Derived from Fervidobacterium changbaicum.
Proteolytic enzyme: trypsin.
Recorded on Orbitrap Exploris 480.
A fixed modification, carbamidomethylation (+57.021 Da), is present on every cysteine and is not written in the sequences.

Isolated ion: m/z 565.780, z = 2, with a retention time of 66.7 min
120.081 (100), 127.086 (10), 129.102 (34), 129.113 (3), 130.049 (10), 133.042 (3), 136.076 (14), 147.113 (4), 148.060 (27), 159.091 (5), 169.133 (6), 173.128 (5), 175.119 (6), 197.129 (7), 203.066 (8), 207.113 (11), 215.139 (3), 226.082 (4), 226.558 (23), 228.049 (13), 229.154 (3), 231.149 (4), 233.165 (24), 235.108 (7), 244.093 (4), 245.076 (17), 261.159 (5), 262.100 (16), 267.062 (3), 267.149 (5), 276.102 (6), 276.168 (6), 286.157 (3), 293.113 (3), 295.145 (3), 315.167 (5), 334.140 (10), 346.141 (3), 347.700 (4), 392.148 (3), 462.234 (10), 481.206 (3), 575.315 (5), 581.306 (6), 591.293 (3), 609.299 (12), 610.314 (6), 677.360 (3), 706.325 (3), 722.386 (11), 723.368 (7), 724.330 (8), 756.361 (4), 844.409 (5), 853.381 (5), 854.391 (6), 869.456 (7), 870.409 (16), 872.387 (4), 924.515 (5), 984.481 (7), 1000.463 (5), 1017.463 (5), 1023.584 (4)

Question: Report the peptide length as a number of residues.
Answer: 9 residues.

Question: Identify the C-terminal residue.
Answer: That is glutamate (E).

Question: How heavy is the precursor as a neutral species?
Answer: 1129.545 Da, the result of (m/z minus 1.00728) times 2.

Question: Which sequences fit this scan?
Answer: IFKGEFFNE
Confidence in the match: 99%

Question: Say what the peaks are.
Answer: 120.081 (imm F) | 148.060 (y1) | 233.165 (a2) | 245.076 (y2-NH3) | 870.409 (y7) | 262.100 (y2) | 722.386 (b6) | 334.140 (int GEF) | 462.234 (int FKGE) | 130.049 (y1-H2O) | 869.456 (b7) | 276.168 (int FK) | 575.315 (b5) | 315.167 (int KGE) | 261.159 (b2) | 853.381 (y7-NH3) | 1017.463 (y8) | 267.149 (int FF-CO) | 244.093 (y2-H2O) | 481.206 (int GEFF) | 392.148 (y3-NH3) | 295.145 (int FF)

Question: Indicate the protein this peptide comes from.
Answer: Probable glycine dehydrogenase (decarboxylating) subunit 1 (gcvPA, A0ABX5QQR5), residues 373 to 381.

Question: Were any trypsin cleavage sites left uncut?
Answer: 1 (after K3).

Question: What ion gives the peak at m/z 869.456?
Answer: The m/z 869.456 peak is b7, meaning the first 7 residues (IFKGEFF), charge 1+.

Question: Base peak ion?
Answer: m/z 120.081 is labelled imm F, which refers to the immonium ion of phenylalanine.